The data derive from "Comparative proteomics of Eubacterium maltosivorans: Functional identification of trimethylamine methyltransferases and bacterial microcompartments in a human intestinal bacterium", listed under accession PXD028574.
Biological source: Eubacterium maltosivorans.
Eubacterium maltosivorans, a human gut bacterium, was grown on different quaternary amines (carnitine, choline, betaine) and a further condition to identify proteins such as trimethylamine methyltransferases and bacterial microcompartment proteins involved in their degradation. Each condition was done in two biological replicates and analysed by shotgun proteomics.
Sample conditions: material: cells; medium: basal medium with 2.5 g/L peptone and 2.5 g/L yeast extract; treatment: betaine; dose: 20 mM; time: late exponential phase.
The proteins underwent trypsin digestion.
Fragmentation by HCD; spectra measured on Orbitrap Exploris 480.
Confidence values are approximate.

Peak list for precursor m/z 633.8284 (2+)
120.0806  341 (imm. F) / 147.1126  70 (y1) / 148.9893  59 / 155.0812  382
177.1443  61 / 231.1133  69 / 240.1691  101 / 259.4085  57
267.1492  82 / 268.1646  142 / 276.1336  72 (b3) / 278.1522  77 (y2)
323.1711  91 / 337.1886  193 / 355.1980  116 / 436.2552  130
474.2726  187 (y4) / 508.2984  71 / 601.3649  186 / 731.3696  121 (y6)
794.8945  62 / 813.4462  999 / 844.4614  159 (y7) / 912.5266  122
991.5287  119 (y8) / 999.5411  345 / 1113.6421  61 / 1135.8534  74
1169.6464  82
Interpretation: GAFFLQEPVMK [secure, 99%]
Calculated monoisotopic mass: 1265.6478 Da
Precursor mass error: -4.4 ppm
Cleavages seen: 6 of 10
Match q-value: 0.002
Taxon: Eubacterium maltosivorans
Residues whose order the peaks leave open: G1-F3, Q6-E7, P8-V9